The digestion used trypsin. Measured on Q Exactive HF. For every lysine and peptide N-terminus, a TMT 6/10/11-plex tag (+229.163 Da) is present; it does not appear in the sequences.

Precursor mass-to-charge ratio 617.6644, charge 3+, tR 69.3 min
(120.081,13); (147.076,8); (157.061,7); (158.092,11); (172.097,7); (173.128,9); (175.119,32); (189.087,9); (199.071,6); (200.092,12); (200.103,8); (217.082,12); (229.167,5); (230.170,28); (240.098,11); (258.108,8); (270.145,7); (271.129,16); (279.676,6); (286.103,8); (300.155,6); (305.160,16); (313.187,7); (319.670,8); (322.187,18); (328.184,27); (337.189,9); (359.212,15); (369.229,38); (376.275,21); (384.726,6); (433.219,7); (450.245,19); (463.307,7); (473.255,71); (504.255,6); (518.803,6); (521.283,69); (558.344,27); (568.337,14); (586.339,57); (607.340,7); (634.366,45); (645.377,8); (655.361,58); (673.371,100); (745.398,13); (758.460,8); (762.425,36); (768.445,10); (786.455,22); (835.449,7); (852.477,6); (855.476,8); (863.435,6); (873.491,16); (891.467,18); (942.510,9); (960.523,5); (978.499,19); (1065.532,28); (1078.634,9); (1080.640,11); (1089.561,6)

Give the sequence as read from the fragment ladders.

Given a precursor m/z of 617.6644 and a charge of 3+, the neutral mass equals 1849.971 Da.

y ladder as read from the C-terminus, with water plus a proton (19.018) as the base:
y1 175.119: +156.101 = R
y2 322.187: +147.068 = F
y3 450.245: +128.058 = Q
y4 521.283: +71.038 = A
y5 634.366: +113.083 = L/I
y6 762.425: +128.059 = Q
y7 891.467: +129.042 = E
y8 978.499: +87.032 = S
y9 1065.532: +87.033 = S
Spacing between the final y ion and MH+: 785.45 = unidentified residues

The b-ion series, read from the N-terminus, with a start of 1.007 (one proton):
b1 359.212: +358.205 = E with the terminal +229.16
b2 473.255: +114.043 = N
b3 586.339: +113.084 = L/I
b4 673.371: +87.032 = S
b5 786.455: +113.084 = L/I
b6 873.491: +87.036 = S
b7 960.523: +87.032 = S
b8 1089.561: +129.038 = E

The peptide ENISISSEQLAQFR is the match, with a theoretical mass of 1849.974 Da. The masses do not tell L from I, so that choice is not read from the ladders.

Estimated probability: 99%
Assigned peaks: 175.119 is y1 +R | 322.187 is y2 +F | 450.245 is y3 +Q | 521.283 is y4 +A | 634.366 is y5 +L | 762.425 is y6 +Q | 891.467 is y7 +E | 978.499 is y8 +S | 1065.532 is y9 +S | 359.212 is b1 +E | 473.255 is b2 +N | 586.339 is b3 +I | 673.371 is b4 +S | 786.455 is b5 +I | 873.491 is b6 +S | 960.523 is b7 +S | 1089.561 is b8 +E | 158.092 is y1-NH3 | 305.160 is y2-NH3 | 433.219 is y3-NH3 | 504.255 is y4-NH3 | 745.398 is y6-NH3 | 655.361 is b4-H2O | 768.445 is b5-H2O | 855.476 is b6-H2O | 942.510 is b7-H2O | 558.344 is a3 | 645.377 is a4 | 758.460 is a5 | 189.087 is SE-CO internal | 199.071 is SE-H2O internal | 200.103 is AQ internal | 217.082 is SE internal | 240.098 is EQ-H2O internal | 258.108 is EQ internal | 313.187 is QLA internal | 120.081 is imm(F) | 230.170 is cleaved tag